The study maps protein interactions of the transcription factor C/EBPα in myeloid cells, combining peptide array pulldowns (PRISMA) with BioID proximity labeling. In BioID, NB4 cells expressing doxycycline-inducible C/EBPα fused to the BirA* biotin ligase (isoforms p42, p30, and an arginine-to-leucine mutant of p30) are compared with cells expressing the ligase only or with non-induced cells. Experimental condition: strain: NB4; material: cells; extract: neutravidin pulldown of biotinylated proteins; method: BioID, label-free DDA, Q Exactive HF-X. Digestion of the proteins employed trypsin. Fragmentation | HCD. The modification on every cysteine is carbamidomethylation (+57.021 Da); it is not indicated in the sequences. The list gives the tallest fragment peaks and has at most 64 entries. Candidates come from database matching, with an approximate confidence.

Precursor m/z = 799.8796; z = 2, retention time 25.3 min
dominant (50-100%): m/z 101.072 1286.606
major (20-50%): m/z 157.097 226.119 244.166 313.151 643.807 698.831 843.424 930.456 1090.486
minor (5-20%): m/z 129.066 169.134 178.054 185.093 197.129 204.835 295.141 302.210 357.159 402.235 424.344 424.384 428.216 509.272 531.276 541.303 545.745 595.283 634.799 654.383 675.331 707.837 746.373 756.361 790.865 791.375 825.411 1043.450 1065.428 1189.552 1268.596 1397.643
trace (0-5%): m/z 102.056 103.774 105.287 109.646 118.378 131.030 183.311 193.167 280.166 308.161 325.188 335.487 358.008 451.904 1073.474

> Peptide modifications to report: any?
No, nothing to report.

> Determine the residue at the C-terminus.
Residue: lysine (K).

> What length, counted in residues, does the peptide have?
16 residues long.

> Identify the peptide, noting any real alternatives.
SPQPVCSPAGSEGTPK
Estimated probability: 99%

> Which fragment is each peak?
imm Q = 101.072, imm E = 102.056, internal AG = 129.066, a2 = 157.097, internal PV-CO = 169.134, b2 = 185.093, internal PV = 197.129, internal PQ = 226.119, y2 = 244.166, b3-H2O = 295.141, b3 = 313.151, internal QPV = 325.188, internal PVC = 357.159, y4 = 402.235, b5 = 509.272, y5 = 531.276, y11 2+ = 545.745, y12 2+ = 595.283, y13-H2O 2+ = 634.799, y13 2+ = 643.807, y7 = 675.331, y14-H2O 2+ = 698.831, y14 2+ = 707.837, y8 = 746.373, y15 2+ = 756.361, y9-H2O = 825.411, y9 = 843.424, y10 = 930.456, y11 = 1090.486, y12 = 1189.552, y13-H2O = 1268.596, y13 = 1286.606, y14-NH3 = 1397.643

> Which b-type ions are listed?
b2, b3 and b5.

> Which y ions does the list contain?
y2, y4, y5, y7, y8, y9, y10, y11, y12, y13, y14 and y15.

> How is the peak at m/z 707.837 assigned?
The annotation at m/z 707.837 is y14 2+, which stands for the last 14 residues (QPVCSPAGSEGTPK), charge 2+.

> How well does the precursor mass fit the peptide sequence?
Since the calculated m/z is 799.8776, the error works out to +2.5 ppm.